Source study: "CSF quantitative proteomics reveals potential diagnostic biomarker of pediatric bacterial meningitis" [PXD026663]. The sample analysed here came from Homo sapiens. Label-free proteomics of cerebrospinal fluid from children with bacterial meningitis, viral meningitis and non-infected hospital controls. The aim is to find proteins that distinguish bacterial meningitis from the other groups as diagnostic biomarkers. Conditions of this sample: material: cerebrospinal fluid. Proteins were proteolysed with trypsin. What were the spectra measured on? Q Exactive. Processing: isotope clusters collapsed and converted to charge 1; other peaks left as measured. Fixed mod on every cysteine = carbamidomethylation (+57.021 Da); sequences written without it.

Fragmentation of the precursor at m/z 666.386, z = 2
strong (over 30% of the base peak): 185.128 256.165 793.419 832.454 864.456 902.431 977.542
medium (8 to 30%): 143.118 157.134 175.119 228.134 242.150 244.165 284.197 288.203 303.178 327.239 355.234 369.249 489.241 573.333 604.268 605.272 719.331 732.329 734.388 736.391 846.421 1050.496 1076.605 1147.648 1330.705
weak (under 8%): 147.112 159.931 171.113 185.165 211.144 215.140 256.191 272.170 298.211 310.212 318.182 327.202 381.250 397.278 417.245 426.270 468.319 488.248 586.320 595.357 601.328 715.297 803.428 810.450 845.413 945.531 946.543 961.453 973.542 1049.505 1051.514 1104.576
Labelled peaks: 175.119 = y1 +R, 288.203 = y2 +L, 417.245 = y3 +E, 573.333 = y5 +GV, 736.391 = y6 +Y, 793.419 = y7 +G, 864.456 = y8 +A, 977.542 = y9 +L, 1076.605 = y10 +V, 1147.648 = y11 +A, 185.128 = b2 +LA, 256.165 = b3 +A, 355.234 = b4 +V, 468.319 = b5 +L, 601.328 = y12-NH3 2+, 157.134 = a2, 327.239 = a4, 143.118 = internal AV-CO, 171.113 = internal AV, 242.150 = internal AAV, 284.197 = internal AVL
What it could be:
1. LAAVLAGYGVELR [0.99]
Mods: none
Elemental formula: C61H102N16O17
Explained intensity: 63%
Protein match: Receptor-type tyrosine-protein phosphatase-like N (PTPRN, Q16849)
Residues: 338-350
Organism: Homo sapiens
Neutral mass: 1330.757 Da